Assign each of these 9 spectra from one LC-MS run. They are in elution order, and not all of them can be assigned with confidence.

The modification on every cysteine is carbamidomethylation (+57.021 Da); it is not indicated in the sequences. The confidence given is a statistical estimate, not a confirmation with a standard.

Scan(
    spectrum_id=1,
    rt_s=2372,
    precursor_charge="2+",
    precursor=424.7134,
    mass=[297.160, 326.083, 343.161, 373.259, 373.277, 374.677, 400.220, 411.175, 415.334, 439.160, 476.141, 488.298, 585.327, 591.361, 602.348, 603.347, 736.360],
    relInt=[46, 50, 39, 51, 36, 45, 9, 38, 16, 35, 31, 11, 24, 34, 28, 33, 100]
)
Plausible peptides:
  DMNDLIK (90%)
Mods: none
Formula: C35H61N9O13S
Matched peaks:
373.277 → y3
476.141 → b4
585.327 → y5-NH3
602.348 → y5

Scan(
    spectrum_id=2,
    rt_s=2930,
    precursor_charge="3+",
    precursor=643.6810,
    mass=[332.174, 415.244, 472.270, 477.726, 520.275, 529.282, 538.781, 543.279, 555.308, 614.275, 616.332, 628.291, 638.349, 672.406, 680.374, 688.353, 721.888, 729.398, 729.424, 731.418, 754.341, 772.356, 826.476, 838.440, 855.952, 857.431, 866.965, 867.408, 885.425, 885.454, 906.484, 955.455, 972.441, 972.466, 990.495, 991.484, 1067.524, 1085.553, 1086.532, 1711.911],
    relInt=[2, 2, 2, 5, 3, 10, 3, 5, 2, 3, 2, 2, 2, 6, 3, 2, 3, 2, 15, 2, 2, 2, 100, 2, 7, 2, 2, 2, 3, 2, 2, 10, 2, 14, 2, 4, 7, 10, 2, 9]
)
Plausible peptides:
  VTGTITDGTGSLPGANVQIK (90%)
Mods: none
Formula: C82H141N23O30
Matched peaks:
472.270 → b5
555.308 → b6-H2O
672.406 → y6
688.353 → b7
729.424 → y7
826.476 → y8
855.952 → y18-H2O(2+)
885.425 → b10-H2O
906.484 → y19-H2O(2+)
972.466 → b11-H2O
1085.553 → b12-H2O
1711.911 → y18-NH3

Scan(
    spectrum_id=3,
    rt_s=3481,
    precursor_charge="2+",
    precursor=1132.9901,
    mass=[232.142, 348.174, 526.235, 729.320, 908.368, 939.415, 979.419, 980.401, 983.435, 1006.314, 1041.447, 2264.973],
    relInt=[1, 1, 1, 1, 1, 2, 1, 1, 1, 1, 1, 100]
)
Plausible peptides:
  MAVSHAEAGADFVAPSDMMDGR (60%)
  something unlisted (40%)
Matched peaks:
232.142 → y2
526.235 → b5
908.368 → y8
2264.973 → p

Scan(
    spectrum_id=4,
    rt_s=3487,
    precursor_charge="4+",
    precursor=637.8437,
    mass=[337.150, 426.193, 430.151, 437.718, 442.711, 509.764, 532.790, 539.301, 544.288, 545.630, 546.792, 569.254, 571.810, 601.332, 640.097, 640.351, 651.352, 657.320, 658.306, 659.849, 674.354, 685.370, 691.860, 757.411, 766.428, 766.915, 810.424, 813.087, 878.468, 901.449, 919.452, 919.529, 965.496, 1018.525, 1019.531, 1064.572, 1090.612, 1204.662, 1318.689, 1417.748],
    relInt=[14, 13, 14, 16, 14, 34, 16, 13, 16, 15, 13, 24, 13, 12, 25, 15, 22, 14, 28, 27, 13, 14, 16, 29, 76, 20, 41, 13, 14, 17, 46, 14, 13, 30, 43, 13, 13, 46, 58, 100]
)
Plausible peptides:
  LFTKENDAVLVDLGNGNHHIITK (90%)
Mods: none
Formula: C113H182N32O35
Matched peaks:
509.764 → b9(2+)
601.332 → b5-H2O
659.849 → y12(2+)
757.411 → y14-NH3(2+)
901.449 → b8-H2O
919.452 → b8
965.496 → y18(2+)
1018.525 → b9
1318.689 → y12
1417.748 → y13

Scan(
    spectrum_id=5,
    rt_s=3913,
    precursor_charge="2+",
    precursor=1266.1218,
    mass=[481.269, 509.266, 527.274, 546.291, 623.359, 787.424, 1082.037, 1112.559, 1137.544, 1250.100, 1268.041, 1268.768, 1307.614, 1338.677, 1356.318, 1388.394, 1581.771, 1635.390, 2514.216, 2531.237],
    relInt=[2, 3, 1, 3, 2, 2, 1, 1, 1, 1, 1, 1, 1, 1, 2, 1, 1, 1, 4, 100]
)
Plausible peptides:
  ELQGVLDNNIQNGGEYQINDGIK (90%)
Mods: none
Formula: C107H171N31O40
Matched peaks:
509.266 → b5-H2O
527.274 → b5
546.291 → y5
787.424 → y7
1307.614 → y12
1338.677 → b12
1581.771 → b15
2531.237 → p

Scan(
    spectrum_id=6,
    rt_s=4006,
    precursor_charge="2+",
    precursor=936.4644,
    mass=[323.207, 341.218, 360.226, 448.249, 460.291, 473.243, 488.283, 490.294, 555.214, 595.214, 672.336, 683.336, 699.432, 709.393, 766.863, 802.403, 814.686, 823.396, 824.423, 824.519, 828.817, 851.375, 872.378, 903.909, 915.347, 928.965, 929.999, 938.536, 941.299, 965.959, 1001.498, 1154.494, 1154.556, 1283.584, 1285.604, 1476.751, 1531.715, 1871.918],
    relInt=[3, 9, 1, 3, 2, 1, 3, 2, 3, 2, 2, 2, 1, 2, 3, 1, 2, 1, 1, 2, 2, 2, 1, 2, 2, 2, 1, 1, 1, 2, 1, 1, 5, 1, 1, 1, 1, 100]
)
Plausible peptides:
  NLLFTEGCIEKFDASK (90%)
Mods: only the fixed ones
Formula: C83H130N20O27S
Matched peaks:
323.207 → b3-H2O
341.218 → b3
460.291 → a4
488.283 → b4
824.423 → y7
1154.556 → y10
1283.584 → y11
1531.715 → y13
1871.918 → p

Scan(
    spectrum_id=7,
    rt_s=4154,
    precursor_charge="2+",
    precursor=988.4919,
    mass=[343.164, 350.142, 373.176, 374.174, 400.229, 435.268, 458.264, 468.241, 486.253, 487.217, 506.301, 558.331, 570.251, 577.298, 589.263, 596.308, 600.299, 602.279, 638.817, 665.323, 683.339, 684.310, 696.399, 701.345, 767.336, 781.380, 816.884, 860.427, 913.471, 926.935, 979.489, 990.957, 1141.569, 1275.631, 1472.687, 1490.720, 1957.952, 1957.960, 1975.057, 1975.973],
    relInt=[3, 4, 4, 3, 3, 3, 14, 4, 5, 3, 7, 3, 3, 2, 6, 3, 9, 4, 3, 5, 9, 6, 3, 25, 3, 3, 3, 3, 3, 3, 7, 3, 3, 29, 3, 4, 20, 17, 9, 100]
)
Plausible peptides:
  VSADINTPLNDDNTALFR (90%)
Mods: none
Formula: C84H134N24O31
Matched peaks:
373.176 → b4
435.268 → y3
468.241 → b5-H2O
486.253 → b5
506.301 → y4
600.299 → b6
683.339 → b7-H2O
684.310 → b7-NH3
701.345 → b7
781.380 → b8-NH3
979.489 → p-H2O(2+)
1275.631 → y11
1472.687 → y13-H2O
1490.720 → y13
1975.973 → p

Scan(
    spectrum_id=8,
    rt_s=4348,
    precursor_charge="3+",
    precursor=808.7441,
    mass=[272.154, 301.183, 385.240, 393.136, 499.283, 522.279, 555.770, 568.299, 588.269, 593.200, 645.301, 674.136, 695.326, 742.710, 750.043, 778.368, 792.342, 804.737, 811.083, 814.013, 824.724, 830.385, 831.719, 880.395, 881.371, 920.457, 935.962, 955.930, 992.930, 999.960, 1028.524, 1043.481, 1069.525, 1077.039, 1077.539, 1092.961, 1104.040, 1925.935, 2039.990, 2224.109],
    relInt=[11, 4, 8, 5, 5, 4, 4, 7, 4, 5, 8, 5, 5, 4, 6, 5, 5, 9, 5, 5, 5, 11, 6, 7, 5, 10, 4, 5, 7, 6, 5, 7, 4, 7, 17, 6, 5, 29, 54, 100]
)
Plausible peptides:
  TVALNSGILTSDHSGAIYQWYK (90%)
Mods: none
Formula: C110H166N28O34
Matched peaks:
385.240 → b4
499.283 → b5
568.299 → b6-H2O
778.368 → y13(2+)
1028.524 → y8
1077.039 → y19(2+)
1077.539 → y19(2+) 13C
1104.040 → y20-NH3(2+)
1925.935 → y17
2039.990 → y18
2224.109 → y20

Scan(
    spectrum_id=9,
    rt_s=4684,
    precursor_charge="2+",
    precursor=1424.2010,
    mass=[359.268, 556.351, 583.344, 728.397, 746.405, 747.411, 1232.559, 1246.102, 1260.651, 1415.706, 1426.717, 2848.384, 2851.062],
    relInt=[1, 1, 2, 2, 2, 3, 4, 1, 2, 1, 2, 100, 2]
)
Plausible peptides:
  EGGIILYPTDTVWGIGCDATNPEAVAK (60%)
  something unlisted (40%)
Matched peaks:
583.344 → b6
728.397 → y7
746.405 → b7
1232.559 → y12
1246.102 → y23(2+)
1415.706 → p-NH3(2+)

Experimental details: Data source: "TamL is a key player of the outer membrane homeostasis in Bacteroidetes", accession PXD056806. Source organism: Flavobacterium johnsoniae. The study asks what the TamA-like lipoprotein TamL does in the Bacteroidota Flavobacterium johnsoniae, using an IPTG-controlled TamL depletion strain. Cells were grown with IPTG (TamL expressed) or without it (TamL depleted), and outer membrane fractions and outer membrane vesicles were compared by label-free proteomics, with lipidomics and pull-downs as further analyses. Sample details: medium: CYE medium. Digestion protease: trypsin. The data come from timsTOF Pro.